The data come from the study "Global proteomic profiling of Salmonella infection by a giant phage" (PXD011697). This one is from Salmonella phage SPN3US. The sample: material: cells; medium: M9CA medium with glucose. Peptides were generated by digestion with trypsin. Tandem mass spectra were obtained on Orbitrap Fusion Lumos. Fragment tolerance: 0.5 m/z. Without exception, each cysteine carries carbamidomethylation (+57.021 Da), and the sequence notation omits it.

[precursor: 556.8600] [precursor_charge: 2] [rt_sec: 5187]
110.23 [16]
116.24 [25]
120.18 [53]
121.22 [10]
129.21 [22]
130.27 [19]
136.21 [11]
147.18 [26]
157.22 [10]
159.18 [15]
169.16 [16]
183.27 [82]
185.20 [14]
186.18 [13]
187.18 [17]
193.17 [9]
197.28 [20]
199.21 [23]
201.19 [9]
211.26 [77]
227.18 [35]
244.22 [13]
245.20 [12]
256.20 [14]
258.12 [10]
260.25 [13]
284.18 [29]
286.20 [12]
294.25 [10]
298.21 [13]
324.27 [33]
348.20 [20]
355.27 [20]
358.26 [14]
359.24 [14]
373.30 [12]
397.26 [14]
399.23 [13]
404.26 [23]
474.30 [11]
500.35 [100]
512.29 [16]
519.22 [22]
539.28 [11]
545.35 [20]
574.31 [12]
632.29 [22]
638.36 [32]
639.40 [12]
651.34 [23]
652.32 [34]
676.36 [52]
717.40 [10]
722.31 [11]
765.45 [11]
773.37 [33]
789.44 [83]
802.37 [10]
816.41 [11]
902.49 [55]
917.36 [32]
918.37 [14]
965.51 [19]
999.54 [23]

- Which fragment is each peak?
  147.18 = y1, 183.27 = a2, 193.17 = b2-H2O, 211.26 = b2, 260.25 = y2, 324.27 = b3, 355.27 = y3-H2O, 373.30 = y3, 474.30 = y4, 500.35 = y9^2, 545.35 = y5, 676.36 = y6, 722.31 = b7-H2O, 789.44 = y7, 902.49 = y8, 999.54 = y9

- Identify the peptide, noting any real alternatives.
  LPLLMATLLK (99%)

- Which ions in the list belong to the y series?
  y1, y2, y3, y4, y5, y6, y7, y8 and y9.

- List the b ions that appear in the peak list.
  b2 and b3.

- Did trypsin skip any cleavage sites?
  No missed cleavages.

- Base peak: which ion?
  m/z 500.35 is assigned as y9^2, that is, the last 9 residues (PLLMATLLK), charge 2+.